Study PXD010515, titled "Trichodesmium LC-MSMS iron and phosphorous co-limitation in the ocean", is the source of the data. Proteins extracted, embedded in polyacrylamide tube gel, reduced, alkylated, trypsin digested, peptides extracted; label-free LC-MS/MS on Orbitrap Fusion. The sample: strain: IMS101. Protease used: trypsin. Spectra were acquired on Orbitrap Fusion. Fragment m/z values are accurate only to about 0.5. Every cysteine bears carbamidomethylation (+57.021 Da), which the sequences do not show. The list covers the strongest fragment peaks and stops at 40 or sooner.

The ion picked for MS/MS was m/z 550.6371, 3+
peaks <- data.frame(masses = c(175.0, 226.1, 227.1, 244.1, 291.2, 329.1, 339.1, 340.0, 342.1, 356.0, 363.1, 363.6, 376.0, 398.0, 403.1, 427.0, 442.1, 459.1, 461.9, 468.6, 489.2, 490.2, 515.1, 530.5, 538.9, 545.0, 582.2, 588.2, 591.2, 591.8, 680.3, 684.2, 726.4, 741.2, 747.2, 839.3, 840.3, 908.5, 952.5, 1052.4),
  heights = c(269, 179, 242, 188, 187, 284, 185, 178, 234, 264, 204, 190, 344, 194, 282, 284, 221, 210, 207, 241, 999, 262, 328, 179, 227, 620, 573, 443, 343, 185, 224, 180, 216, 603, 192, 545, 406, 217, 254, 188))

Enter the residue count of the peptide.
Length: 14 residues.

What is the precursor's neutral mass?
That works out to 1648.889 Da: (m/z − 1.00728) × 3.

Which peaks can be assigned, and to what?
175.0 is y1 +R, 376.0 is y3 +SN, 489.2 is y4 +L, 588.2 is y5 +V, 363.1 is y6++ +H, 839.3 is y7 +N, 952.5 is y8 +L, 591.2 is y10++ +EV, 244.1 is b2 +QD, 226.1 is b2-H2O, 339.1 is b3-H2O, 680.3 is b6-H2O, 329.1 is a3, 490.2 is y4 isotope

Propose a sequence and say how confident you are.
QDILEVLNHVLSNR (99%)

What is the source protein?
RNA polymerase, sigma 28 subunit (Tery_4426, Q10WG0), residues 311 to 324.

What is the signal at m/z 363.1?
It is y6++ at m/z 363.1: the last 6 residues (HVLSNR), charge 2+.

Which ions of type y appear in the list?
y1, y3, y4, y5, y6, y7, y8 and y10.